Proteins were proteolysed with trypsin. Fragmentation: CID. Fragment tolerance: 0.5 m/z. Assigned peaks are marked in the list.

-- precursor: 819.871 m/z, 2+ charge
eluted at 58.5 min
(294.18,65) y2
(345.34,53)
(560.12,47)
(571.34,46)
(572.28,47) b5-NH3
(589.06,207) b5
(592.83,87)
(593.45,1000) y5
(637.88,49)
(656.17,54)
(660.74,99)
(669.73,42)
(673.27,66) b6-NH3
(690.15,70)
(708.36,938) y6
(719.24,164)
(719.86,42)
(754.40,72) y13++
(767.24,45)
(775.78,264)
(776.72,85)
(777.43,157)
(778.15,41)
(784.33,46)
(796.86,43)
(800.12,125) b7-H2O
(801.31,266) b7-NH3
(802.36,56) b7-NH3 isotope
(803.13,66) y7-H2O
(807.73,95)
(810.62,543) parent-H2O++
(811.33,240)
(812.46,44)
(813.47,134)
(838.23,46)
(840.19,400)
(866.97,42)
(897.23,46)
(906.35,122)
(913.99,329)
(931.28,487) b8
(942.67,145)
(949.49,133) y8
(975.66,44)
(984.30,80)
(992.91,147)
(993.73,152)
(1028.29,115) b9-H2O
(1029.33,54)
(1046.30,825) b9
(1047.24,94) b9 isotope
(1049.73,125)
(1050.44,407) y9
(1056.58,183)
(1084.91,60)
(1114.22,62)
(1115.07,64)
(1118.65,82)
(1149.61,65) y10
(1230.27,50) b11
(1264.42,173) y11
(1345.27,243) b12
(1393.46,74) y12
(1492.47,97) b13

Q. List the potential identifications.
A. MNEDVTQLDPSDFK
How sure: 0.99
Close rivals: n/a

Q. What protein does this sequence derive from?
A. Beta-glucosidase (SAMN02745229_00733, A0A1M5U735, Butyrivibrio fibrisolvens), residues 812 to 825.

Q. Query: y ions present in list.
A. y2, y5, y6, y8, y9, y10, y11, y12 and y13.